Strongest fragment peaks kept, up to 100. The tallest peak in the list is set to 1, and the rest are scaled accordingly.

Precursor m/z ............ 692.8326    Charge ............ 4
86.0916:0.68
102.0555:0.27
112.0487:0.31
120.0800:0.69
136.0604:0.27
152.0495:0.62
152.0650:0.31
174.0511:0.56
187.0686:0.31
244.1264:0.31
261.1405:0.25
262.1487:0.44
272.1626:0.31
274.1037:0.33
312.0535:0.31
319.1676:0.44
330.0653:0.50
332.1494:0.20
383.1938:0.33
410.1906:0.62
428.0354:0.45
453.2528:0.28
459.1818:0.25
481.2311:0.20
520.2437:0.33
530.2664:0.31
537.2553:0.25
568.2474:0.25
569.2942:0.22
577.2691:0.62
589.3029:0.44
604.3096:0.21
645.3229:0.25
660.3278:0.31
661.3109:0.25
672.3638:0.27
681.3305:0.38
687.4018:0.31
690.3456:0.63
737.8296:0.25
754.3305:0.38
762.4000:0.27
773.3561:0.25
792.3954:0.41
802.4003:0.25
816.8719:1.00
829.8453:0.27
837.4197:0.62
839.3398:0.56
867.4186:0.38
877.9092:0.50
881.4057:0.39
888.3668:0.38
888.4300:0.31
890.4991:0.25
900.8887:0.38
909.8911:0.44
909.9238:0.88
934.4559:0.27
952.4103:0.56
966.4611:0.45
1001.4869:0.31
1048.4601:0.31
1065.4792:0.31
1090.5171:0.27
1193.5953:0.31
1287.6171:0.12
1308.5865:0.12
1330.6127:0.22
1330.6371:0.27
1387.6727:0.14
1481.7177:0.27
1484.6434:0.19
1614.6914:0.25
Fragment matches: y3 +GDK = 319.1676 | y5 +NS = 520.2437 | y6 +G = 577.2691 | y8 +M(+15.99)D = 839.3398 | y9 +L = 952.4103 | y10 +I = 1065.4792 | y12 +HQ = 1330.6127 | y14++ +SG = 737.8296 | y15++ +A = 773.3561 | y16++ +S = 816.8719 | y17++ +E = 881.4057 | y18++ +G = 909.8911 | y19++ +L = 966.4611 | y21++ +TF = 1090.5171 | b5 = 589.3029 | b6 +T = 690.3456 | b7 +F = 837.4197 | y2-H2O = 244.1264 | y10-NH3 = 1048.4601 | y16-H2O = 1614.6914 | y18-CH4SO++ = 877.9092 | y18-H2O++ = 900.8887 | internal GLT = 272.1626 | internal GES = 274.1037 | immonium E = 102.0555 | immonium F = 120.0800
Top hit: W(+3.99)VEGLTFLGESASGHQILM(+15.99)DGNSGDK
Match confidence: probable
Next best: nothing close
Theoretical neutral mass: 2767.2759 Da
Precursor error: +9.2 ppm
Bond coverage: 15 of 25
From protein: Protein YhfA (yhfA, P0ADX3)
Residues the ladder does not order: W1-L5, S13-G14, H15-Q16, M19-D20, N22-S23, G24-K26

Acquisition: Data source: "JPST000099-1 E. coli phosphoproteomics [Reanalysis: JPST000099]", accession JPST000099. Sample: Escherichia coli. Conditions of this sample: extract: phosphopeptide enrichment. Enzyme: trypsin. MS instrument: TripleTOF 5600.